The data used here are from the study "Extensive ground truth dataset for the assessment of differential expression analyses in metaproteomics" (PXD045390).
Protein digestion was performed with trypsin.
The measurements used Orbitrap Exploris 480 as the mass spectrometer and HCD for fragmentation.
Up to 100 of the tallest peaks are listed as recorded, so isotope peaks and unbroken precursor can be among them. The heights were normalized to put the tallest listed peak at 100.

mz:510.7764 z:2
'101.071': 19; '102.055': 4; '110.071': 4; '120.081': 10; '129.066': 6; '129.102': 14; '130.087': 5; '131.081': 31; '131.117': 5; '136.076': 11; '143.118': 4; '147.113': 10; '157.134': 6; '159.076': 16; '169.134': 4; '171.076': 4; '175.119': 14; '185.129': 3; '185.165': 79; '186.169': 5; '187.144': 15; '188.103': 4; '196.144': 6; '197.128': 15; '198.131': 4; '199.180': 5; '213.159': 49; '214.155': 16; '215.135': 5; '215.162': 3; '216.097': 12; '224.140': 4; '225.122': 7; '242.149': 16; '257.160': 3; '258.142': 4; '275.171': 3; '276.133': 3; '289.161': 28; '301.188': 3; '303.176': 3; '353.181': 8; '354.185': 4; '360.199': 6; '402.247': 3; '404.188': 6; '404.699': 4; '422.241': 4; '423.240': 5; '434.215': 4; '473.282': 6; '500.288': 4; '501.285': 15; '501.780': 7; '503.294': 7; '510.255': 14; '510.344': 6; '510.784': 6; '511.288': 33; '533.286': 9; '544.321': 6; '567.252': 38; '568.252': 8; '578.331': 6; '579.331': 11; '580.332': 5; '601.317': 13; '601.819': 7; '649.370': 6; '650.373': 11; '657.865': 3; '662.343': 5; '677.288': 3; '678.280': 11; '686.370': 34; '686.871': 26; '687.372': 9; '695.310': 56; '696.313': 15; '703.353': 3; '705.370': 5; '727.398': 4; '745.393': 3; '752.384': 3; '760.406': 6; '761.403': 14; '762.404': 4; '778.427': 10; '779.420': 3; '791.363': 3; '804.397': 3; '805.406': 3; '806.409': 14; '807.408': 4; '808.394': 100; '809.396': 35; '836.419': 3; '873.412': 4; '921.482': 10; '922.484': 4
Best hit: VIIQYDNR
Reliability: 99%
Next best: -
Monoisotopic mass: 1019.5400 Da
Error: -1.7 ppm
Explained intensity: 47%
Observed mass: 1019.538 Da
Identified fragments: 101.071 -> imm. Q, 136.076 -> imm. Y, 175.119 -> y1+, 185.165 -> a2+, 186.169 -> a2+ isotope, 213.159 -> b2+, 214.155 -> internal IQ-CO, 242.149 -> internal IQ, 289.161 -> y2+, 404.188 -> y3+, 404.699 -> y6++, 567.252 -> y4+, 568.252 -> y4+ isotope, 678.280 -> y5-NH3+, 695.310 -> y5+, 696.313 -> y5+ isotope, 791.363 -> y6-NH3+, 808.394 -> y6+, 809.396 -> y6+ isotope, 921.482 -> y7+, 922.484 -> y7+ isotope
Probably mixed in: SAGLSDRGEIAIGQR (3+), giving 159.076 -> b2+, 216.097 -> b3+, 303.176 -> y2+, 360.199 -> y3+, 473.282 -> y4+, 544.321 -> y5+